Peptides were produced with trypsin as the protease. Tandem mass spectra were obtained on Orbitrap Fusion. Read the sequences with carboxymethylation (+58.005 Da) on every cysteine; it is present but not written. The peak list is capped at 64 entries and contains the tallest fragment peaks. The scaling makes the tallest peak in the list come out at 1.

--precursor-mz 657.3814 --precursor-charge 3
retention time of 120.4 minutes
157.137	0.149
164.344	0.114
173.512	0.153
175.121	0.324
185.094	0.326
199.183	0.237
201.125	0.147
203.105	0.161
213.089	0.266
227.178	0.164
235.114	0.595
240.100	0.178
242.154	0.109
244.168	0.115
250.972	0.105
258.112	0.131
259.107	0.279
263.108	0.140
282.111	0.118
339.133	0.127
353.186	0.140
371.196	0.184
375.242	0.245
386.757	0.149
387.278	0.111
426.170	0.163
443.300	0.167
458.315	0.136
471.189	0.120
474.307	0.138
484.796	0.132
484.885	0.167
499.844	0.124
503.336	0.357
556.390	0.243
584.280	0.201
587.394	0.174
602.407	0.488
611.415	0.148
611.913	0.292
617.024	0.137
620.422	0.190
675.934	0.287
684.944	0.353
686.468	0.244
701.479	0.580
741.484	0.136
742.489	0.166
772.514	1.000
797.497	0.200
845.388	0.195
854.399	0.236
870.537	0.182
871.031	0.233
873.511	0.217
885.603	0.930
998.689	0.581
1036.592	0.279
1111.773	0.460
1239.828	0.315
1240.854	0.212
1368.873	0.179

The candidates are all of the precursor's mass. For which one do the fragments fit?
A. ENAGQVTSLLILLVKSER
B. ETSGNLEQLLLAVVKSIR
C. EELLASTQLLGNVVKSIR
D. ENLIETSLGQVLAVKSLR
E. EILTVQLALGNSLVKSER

Which one? B, ETSGNLEQLLLAVVKSIR. The counts of b and y ions that match are 1 for A, 19 for B, 5 for C, 6 for D and 1 for E.

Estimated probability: 0.99
Assignments:
772.514 y7+
885.603 y8+
998.689 y9+
701.479 y6+
602.407 y5+
1111.773 y10+
503.336 y4+
684.944 y12++
175.121 y1+
1239.828 y11+
611.913 y11-NH3++
675.934 y12-H2O++
259.107 SGN internal
213.089 b2-H2O+
375.242 y3+
556.390 y10++
199.183 LL-CO internal
871.031 y16++ 13C
584.280 b6-H2O+
620.422 y11++
371.196 LEQ internal
870.537 y16++
1368.873 y12+
240.100 EQ-H2O internal
443.300 y8++
227.178 LL internal
203.105 a2+
386.757 y7++
611.415 y11-H2O++
201.125 SI internal
353.186 LEQ-H2O internal
741.484 y13++
258.112 EQ internal
499.844 y9++
471.189 b5-H2O+
242.154 QL internal